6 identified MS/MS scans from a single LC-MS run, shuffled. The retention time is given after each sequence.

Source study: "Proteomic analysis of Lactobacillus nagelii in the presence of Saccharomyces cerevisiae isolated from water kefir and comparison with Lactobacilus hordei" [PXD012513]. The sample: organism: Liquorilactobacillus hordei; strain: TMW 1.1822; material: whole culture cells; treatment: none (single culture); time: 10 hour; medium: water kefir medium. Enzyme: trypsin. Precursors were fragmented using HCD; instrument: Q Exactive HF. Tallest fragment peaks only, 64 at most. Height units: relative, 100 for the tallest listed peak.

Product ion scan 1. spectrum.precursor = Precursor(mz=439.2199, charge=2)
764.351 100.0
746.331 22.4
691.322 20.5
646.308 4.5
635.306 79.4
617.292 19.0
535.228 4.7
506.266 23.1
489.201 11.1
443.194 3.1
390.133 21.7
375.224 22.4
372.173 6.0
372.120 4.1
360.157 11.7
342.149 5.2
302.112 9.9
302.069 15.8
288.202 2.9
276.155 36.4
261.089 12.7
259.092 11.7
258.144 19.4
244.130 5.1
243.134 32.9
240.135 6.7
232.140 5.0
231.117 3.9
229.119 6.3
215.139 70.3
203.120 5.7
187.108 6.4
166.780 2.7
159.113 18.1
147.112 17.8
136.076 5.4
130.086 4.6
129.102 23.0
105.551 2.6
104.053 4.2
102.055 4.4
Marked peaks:
* 102.06 = immonium E
* 104.05 = immonium M
* 129.10 = y_1-H2O
* 130.09 = y_1-NH3
* 147.11 = y_1
* 203.12 = int MV-CO
* 215.14 = a_2
* 229.12 = int VE
* 231.12 = int MV
* 243.13 = b_2
* 258.14 = y_2-H2O
* 259.09 = int EE
* 261.09 = int EM
* 276.16 = y_2
* 342.15 = int EMV-H2O
* 360.16 = int EMV
* 372.12 = int EEM-H2O
* 372.17 = b_3
* 375.22 = y_3
* 390.13 = int EEM
* 489.20 = int EEMV
* 506.27 = y_4
* 617.29 = y_5-H2O
* 635.31 = y_5
* 746.33 = y_6-H2O
* 764.35 = y_6
Top hit: IEEMVEK (confidence 99%)
tR = 34.7 min

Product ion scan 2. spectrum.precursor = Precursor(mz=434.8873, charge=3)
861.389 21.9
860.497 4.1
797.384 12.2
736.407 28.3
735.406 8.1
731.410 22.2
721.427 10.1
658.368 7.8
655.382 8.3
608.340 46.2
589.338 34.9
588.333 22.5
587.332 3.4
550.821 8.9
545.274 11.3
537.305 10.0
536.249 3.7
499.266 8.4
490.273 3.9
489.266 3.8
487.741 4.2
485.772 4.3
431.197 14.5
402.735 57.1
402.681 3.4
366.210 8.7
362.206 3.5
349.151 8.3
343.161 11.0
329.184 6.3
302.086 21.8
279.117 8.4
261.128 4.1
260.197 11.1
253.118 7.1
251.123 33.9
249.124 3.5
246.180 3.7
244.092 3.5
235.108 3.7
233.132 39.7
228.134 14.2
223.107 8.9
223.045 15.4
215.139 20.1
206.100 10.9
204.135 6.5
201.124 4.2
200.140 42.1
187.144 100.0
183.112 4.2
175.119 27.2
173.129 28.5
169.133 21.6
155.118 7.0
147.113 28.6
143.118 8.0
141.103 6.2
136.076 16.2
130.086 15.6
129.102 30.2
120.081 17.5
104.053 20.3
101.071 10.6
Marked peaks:
* 104.05 = immonium M
* 129.10 = y_1-H2O
* 130.09 = y_1-NH3
* 147.11 = y_1
* 187.14 = a_2
* 204.14 = y_2
* 215.14 = b_2
* 329.18 = b_3
* 362.21 = y_4
* 402.68 = y_8^2
* 431.20 = y_9^2
* 487.74 = y_10^2
* 499.27 = y_5
* 536.25 = y_11-NH3^2
* 861.39 = y_9
Top hit: TLNIGSM[Oxidation]AHSAGK (confidence 99%)
tR = 52.1 min

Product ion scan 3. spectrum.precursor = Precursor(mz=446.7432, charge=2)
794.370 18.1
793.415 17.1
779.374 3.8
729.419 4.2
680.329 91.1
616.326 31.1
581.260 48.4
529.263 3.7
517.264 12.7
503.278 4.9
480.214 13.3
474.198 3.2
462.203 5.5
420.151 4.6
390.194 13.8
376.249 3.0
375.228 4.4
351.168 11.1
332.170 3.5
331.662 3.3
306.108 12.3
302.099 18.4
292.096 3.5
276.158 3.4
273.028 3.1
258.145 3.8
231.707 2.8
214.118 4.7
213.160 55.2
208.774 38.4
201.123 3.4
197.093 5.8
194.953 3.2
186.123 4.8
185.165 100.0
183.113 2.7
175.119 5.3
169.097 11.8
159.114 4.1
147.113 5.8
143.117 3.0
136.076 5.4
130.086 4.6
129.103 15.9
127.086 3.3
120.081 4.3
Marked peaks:
* 129.10 = y_1-H2O
* 130.09 = y_1-NH3
* 147.11 = y_1
* 183.11 = int VT-H2O
* 185.17 = a_2
* 186.12 = y_2-H2O
* 201.12 = int VT
* 213.16 = b_2
* 331.66 = y_6-H2O^2
* 351.17 = y_3
* 462.20 = y_4-H2O
* 480.21 = y_4
* 517.26 = y_5-CH4SO
* 581.26 = y_5
* 680.33 = y_6
* 729.42 = y_7-CH4SO
* 793.42 = y_7
Top hit: VLVTEM[Oxidation]GK (confidence 99%)
tR = 31.2 min

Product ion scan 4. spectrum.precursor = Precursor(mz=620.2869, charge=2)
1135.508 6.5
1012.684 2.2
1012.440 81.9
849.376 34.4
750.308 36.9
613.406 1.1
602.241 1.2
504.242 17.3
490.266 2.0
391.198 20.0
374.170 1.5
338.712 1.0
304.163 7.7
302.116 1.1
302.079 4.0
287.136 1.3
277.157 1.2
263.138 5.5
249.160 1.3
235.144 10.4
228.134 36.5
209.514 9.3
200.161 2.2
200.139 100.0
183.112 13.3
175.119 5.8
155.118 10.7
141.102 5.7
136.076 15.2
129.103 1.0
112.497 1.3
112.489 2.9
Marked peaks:
* 136.08 = immonium Y
* 175.12 = y_1
* 200.14 = a_2
* 228.13 = b_2
* 235.14 = int YV-CO
* 249.16 = int IY-CO
* 263.14 = int YV
* 277.16 = int IY
* 287.14 = y_2-NH3
* 304.16 = y_2
* 374.17 = b_3-NH3
* 391.20 = b_3
* 490.27 = b_4
* 504.24 = y_4
* 602.24 = y_5-NH3
* 750.31 = y_6
* 849.38 = y_7
* 1012.44 = y_8
Top hit: NIYVMDAEER (confidence 99%)
tR = 59.9 min

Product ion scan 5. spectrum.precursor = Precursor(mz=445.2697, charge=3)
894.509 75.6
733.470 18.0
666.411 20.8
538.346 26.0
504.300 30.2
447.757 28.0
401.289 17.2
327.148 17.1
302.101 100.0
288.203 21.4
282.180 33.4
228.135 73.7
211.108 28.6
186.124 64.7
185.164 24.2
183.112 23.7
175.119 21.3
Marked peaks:
* 175.12 = y_1
* 211.11 = b_2-NH3
* 228.14 = b_2
* 288.20 = y_2
* 401.29 = y_3
* 447.76 = y_7^2
* 504.30 = y_8^2
* 538.35 = y_4
* 666.41 = y_5
* 894.51 = y_7
Top hit: LNVLDLQHLIR (confidence 99%)
tR = 101.1 min

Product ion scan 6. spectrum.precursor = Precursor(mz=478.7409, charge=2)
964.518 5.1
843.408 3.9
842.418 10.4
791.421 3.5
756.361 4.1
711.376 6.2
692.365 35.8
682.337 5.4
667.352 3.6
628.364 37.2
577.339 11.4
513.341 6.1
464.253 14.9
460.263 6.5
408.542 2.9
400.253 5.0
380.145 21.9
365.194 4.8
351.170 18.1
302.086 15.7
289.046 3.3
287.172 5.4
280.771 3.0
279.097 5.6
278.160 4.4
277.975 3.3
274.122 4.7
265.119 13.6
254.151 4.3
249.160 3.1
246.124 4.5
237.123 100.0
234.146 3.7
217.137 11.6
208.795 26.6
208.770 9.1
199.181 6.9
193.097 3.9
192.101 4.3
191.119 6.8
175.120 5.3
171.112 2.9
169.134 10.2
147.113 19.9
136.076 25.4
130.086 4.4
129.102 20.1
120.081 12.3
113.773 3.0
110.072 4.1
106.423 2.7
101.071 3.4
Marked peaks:
* 129.10 = y_1-H2O
* 130.09 = y_1-NH3
* 136.08 = immonium Y
* 147.11 = y_1
* 171.11 = int IG
* 237.12 = a_2
* 265.12 = b_2
* 279.10 = int YD
* 287.17 = y_3-CH4SO
* 351.17 = y_3
* 380.15 = b_3
* 400.25 = y_4-CH4SO
* 464.25 = y_4
* 513.34 = y_5-CH4SO
* 577.34 = y_5
* 628.36 = y_6-CH4SO
* 692.37 = y_6
Top hit: TYDIIGM[Oxidation]K (confidence 99%)
tR = 53.3 min